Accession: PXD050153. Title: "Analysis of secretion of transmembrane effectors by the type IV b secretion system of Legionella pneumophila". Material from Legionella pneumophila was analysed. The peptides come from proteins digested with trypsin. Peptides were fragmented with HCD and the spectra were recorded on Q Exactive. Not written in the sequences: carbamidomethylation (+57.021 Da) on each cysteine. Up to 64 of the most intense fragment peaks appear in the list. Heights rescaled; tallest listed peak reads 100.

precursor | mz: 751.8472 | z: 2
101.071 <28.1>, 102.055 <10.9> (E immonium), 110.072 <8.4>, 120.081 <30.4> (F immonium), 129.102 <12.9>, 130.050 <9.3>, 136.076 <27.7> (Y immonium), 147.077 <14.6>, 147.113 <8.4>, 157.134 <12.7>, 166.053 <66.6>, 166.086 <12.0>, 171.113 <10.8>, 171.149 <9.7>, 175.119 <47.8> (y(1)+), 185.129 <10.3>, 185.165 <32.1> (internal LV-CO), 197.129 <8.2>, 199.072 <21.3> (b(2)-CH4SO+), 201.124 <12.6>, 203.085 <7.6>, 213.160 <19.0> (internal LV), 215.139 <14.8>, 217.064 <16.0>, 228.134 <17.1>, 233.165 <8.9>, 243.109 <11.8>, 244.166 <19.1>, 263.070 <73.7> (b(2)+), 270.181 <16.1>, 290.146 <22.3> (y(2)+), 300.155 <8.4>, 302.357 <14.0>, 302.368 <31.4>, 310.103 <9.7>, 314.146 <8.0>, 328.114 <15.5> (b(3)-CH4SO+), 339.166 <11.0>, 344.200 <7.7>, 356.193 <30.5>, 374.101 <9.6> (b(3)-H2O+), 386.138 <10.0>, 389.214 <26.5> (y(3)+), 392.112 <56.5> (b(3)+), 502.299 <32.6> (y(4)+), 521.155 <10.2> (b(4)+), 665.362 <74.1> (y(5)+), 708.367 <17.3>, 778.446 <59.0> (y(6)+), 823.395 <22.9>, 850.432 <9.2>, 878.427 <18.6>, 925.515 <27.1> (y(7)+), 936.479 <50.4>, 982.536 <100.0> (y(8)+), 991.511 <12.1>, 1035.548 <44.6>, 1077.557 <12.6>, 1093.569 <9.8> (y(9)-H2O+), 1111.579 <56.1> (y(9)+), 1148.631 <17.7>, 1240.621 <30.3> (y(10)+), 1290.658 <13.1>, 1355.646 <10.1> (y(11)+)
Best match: M(ox)DEEGFIYLVDR, firm
PTMs: oxidation on M1; Theoretical neutral mass: 1501.6759 Da; Share of listed intensity explained: 54%; Backbone bonds with an ion: 11 of 11; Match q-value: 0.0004; Observed mass: 1501.680 Da; Residues the ladder does not order: none